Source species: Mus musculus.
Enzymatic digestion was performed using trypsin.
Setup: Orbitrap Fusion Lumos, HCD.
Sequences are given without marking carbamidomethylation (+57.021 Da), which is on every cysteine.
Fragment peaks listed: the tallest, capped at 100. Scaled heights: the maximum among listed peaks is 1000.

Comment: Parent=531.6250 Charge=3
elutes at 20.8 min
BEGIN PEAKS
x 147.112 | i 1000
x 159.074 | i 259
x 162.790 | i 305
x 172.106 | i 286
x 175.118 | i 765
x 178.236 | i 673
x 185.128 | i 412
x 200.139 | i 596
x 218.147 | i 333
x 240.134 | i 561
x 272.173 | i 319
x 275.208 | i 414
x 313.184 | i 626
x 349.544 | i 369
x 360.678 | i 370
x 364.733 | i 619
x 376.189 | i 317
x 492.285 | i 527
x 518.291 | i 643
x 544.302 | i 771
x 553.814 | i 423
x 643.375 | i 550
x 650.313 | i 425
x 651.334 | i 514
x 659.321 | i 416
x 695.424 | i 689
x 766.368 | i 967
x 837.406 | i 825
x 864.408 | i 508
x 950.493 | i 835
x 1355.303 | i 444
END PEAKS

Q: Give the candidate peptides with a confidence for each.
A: {"RCVKVLAGQEYAAK": 0.99}

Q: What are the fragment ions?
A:
* 147.112 = y1
* 218.147 = y2
* 766.368 = y7
* 837.406 = y8
* 950.493 = y9
* 159.074 = b2^2
* 544.302 = b4
* 643.375 = b5
* 200.139 = y2-18
* 313.184 = b5-18^2